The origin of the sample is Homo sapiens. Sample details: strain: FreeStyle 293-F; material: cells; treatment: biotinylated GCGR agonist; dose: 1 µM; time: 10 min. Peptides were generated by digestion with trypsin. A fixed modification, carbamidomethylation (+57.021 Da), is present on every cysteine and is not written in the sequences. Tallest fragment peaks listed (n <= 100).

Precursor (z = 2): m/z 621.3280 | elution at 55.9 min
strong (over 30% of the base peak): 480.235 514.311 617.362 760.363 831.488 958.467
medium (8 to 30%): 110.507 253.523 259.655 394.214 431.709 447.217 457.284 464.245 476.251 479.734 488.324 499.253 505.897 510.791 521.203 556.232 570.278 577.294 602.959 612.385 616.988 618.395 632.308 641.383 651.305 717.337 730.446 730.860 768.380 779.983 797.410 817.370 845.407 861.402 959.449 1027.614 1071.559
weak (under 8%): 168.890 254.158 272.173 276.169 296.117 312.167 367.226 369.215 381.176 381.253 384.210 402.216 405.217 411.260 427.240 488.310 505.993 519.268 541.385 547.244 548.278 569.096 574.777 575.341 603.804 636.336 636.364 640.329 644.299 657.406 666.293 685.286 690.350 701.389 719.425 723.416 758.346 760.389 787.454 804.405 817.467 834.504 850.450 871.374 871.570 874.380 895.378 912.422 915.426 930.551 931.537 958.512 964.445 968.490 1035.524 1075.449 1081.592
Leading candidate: GLLPTPDEFPR - 99%
PTMs: none | Molecular formula: C57H88N14O17 | Theoretical neutral mass: 1240.6452 Da | Intensity explained: 22% | Bonds covered: 6 of 10 | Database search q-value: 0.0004 | Taxon: Homo sapiens | Neutral mass: 1240.641 Da | Stretches of unproven order: G1-L2, P6-D7, E8-F9, P10-R11
Annotated peaks: y(8) (958.467); y(6) (760.363); y(8)++ (479.734); y(9) (1071.559); y(7) (861.402); y(2) (272.173); y(4) (548.278); b(4) (381.253); y(3)-NH3 (402.216)